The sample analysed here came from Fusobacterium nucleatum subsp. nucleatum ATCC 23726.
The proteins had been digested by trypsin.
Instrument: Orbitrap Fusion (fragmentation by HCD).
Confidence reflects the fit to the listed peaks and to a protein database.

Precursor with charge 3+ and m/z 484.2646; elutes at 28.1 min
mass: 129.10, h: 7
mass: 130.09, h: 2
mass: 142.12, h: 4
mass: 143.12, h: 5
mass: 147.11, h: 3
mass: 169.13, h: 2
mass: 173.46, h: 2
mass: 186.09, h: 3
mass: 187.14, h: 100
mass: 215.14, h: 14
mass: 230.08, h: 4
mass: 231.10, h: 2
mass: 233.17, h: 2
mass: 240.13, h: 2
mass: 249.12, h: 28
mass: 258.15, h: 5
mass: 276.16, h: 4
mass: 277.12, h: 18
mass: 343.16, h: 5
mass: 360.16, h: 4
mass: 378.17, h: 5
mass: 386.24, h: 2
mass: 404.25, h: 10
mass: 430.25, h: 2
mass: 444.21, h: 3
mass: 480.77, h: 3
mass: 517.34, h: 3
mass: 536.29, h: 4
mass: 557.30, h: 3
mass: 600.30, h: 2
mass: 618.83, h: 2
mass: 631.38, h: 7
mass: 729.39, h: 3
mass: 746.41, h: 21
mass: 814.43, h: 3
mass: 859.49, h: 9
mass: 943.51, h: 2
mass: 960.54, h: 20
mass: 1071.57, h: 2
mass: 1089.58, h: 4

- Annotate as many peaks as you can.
  147.11 [y1 +K] | 276.16 [y2 +E] | 404.25 [y3 +K] | 517.34 [y4 +I] | 631.38 [y5 +N] | 746.41 [y6 +D] | 859.49 [y7 +I] | 430.25 [y7++] | 960.54 [y8 +T] | 480.77 [y8++] | 1089.58 [y9 +E] | 618.83 [y10++ +F] | 215.14 [b2 +TI] | 129.10 [y1-H2O] | 130.09 [y1-NH3] | 258.15 [y2-H2O] | 386.24 [y3-H2O] | 729.39 [y6-NH3] | 943.51 [y8-NH3] | 1071.57 [y9-H2O] | 536.29 [y9-H2O++] | 187.14 [a2] | 230.08 [internal DN] | 231.10 [internal ET] | 249.12 [internal FE-CO] | 277.12 [internal FE] | 343.16 [internal IDN] | 360.16 [internal FET-H2O] | 378.17 [internal FET] | 444.21 [internal TIDN]

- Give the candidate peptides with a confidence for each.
  TIFETIDNIKEK
Posterior probability: 0.99

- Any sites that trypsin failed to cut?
  1 (after K10).

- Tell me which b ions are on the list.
  b2.

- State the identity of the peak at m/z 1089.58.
  For m/z 1089.58, the assignment is y9: the last 9 residues (ETIDNIKEK), charge 1+.

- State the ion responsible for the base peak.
  Ion a2 is the peak at m/z 187.14: the first 2 residues (TI), charge 1+, minus CO.